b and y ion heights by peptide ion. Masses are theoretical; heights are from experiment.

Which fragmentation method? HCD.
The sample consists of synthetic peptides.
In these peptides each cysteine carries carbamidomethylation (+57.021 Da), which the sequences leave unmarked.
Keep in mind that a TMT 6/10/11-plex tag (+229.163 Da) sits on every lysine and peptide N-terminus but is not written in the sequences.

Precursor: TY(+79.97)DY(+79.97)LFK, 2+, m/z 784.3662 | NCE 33
331.218	30	b_1
376.276	100	y_1
523.344	38	y_2
574.248	16	b_2
636.428	17	y_3
689.274	68	b_3
879.458	45	y_4
932.304	14	b_4
994.485	18	y_5
1045.388	17	b_5
1192.457	22	b_6
1237.515	10	y_6

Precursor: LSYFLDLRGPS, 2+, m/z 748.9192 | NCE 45
203.103	38	y_2
260.124	28	y_3
343.254	51	b_1
416.225	11	y_4
430.286	47	b_2
529.309	100	y_5
593.350	38	b_3
644.336	3	y_6
757.420	1	y_7
853.502	5	b_5
904.489	2	y_8
968.529	24	b_6
1067.552	3	y_9
1081.613	2	b_7
1154.584	3	y_10

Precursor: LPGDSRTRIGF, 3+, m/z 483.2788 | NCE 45
166.086	31	y_1
223.108	16	y_2
343.254	100	b_1
375.224	2	y_6++
418.741	59	y_7++
428.248	5	b_6++
440.307	2	b_2
478.772	1	b_7++
492.293	6	y_4
497.328	12	b_3
553.291	9	y_10++
593.341	22	y_5
612.355	31	b_4
613.364	9	b_9++

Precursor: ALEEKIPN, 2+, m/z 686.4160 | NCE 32
230.114	16	y_2
301.207	12	b_1
414.291	7	b_2
515.321	28	b_5++
543.334	7	b_3
571.863	100	b_6++
620.389	6	b_7++
672.377	6	b_4
700.456	4	y_4
829.498	4	y_5
958.541	4	y_6
1029.635	4	b_5
1071.625	5	y_7

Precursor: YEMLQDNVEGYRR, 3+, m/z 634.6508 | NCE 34
166.114	1	y_2++
175.119	39	y_1
247.645	3	y_3++
276.156	45	y_4++
331.220	1	y_2
340.677	9	y_5++
390.212	7	y_6++
393.234	11	b_1
447.233	100	y_7++
494.283	5	y_3
504.746	6	y_8++
522.276	33	b_2
551.305	11	y_4
568.776	3	y_9++
625.318	11	y_10++
653.317	66	b_3
680.347	14	y_5
690.838	12	y_11++
755.359	8	y_12++
766.401	39	b_4
864.417	13	b_12++
893.459	6	y_7
894.459	10	b_5
1008.486	3	y_8
1009.486	31	b_6
1123.529	9	b_7

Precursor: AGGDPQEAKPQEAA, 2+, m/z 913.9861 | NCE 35
301.207	9	b_1
358.229	3	b_2
415.250	4	b_3
515.246	8	y_5
530.277	100	b_4
627.330	1	b_5
656.867	35	b_9++
705.393	2	b_10++
769.422	8	b_11++
833.944	13	b_12++
869.462	7	b_13++
872.504	7	y_6
884.431	8	b_7
943.541	6	y_7
955.468	7	b_8
1072.584	2	y_8
1297.695	19	y_10
1312.726	3	b_9
1526.765	1	y_13

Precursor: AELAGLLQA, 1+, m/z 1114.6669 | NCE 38
218.114	2	y_2
301.207	25	b_1
430.250	100	b_2
543.334	56	b_3
614.371	45	b_4
671.393	86	b_5
784.477	35	b_6
897.561	10	b_7
1025.619	2	b_8